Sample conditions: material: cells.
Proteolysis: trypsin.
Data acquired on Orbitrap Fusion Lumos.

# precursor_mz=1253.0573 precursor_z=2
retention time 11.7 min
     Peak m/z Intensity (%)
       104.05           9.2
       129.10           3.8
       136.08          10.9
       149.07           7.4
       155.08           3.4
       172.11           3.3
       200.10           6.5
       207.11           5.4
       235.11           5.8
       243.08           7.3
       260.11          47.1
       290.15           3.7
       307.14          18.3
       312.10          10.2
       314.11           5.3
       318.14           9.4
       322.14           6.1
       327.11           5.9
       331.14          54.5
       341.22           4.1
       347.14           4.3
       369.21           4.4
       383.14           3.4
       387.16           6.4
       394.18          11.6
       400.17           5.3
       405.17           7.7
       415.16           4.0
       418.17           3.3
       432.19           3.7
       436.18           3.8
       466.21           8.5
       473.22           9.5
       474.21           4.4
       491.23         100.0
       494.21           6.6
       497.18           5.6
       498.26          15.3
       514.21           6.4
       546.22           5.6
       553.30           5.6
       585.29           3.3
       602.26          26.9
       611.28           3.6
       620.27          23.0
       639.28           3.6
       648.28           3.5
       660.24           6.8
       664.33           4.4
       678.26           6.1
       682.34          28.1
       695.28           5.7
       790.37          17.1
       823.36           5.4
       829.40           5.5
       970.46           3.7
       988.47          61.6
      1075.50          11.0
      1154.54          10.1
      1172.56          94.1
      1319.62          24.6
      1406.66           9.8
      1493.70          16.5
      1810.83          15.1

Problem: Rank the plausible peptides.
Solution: {"MQAYSNPGYSSFPSPTGLEPSC(+57.02)K": 0.99}

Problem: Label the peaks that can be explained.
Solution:
- y2, 307.14
- y3, 394.18
- y4, 491.23
- y5, 620.27
- y7, 790.37
- y9, 988.47
- y10, 1075.50
- y11, 1172.56
- y12, 1319.62
- y13, 1406.66
- y14, 1493.70
- y17, 1810.83
- b2, 260.11
- b3, 331.14
- b4, 494.21
- b6, 695.28
- y1-H2O, 129.10
- y4-H2O, 473.22
- y4-NH3, 474.21
- y5-H2O, 602.26
- y9-H2O, 970.46
- y11-H2O, 1154.54
- b2-NH3, 243.08
- b3-NH3, 314.11
- a4, 466.21
- int(PG), 155.08
- int(QA-CO), 172.11
- int(QA), 200.10
- int(AY-CO), 207.11
- int(AY), 235.11
- int(PGY), 318.14
- int(AYS), 322.14
- int(PTGL), 369.21
- int(PGYS), 405.17
- int(NPGY), 432.19
- int(AYSN), 436.18
- int(PTGLE), 498.26
- int(PSPTGL), 553.30
- int(PGYSSF), 639.28
- immonium M, 104.05
- immonium Y, 136.08

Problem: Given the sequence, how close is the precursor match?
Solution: The calculated value is m/z 1253.0567, and the resulting error is +0.5 ppm.

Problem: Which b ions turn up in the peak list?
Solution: b2, b3, b4 and b6.

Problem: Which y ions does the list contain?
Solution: y2, y3, y4, y5, y7, y9, y10, y11, y12, y13, y14 and y17.